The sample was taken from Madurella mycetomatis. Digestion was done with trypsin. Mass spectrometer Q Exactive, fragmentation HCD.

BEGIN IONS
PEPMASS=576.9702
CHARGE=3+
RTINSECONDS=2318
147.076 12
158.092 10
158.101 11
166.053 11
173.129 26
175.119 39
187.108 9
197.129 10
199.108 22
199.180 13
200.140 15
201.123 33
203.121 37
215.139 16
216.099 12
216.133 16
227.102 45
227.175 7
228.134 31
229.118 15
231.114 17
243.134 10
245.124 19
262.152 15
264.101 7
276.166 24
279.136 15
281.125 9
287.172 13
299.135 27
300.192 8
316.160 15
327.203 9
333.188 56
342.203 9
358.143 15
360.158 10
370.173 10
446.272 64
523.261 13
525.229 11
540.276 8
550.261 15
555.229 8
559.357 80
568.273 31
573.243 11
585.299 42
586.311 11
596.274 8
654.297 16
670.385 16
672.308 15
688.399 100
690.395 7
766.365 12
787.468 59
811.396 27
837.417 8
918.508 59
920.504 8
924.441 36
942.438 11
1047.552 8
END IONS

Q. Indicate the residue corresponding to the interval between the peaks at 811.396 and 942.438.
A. The step is 131.042; methionine (M) has residue mass 131.040 and matches it.

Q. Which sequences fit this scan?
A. SKAPSNPEMVELIASR
How sure: secure, 99%
Not ruled out: none found

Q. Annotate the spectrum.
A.
  158.092 y1-NH3
  175.119 y1
  199.108 b2-NH3
  199.180 int(LI-CO)
  200.140 int(KA)
  201.123 int(VE-CO)
  203.121 int(MV-CO)
  215.139 int(EL-CO)
  216.133 b2
  227.102 int(PE)
  227.175 int(LI)
  229.118 int(VE)
  231.114 int(MV)
  243.134 int(EL)
  245.124 y2-NH3
  262.152 y2
  281.125 int(PSN-H2O)
  287.172 b3
  299.135 int(PSN)
  316.160 y3-NH3
  333.188 y3
  342.203 int(VEL)
  358.143 int(PEM)
  360.158 int(EMV)
  370.173 int(APSN)
  446.272 y4
  525.229 int(PSNPE)
  559.357 y5
  568.273 b6-NH3
  585.299 b6
  670.385 y6-H2O
  688.399 y6
  787.468 y7
  811.396 b8
  918.508 y8
  942.438 b9
  1047.552 y9

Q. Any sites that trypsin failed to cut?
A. Yes; the enzyme missed 1, after K2.

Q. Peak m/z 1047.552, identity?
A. m/z 1047.552: y9, the last 9 residues (EMVELIASR), charge 1+.

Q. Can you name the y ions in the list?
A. y1, y2, y3, y4, y5, y6, y7, y8 and y9.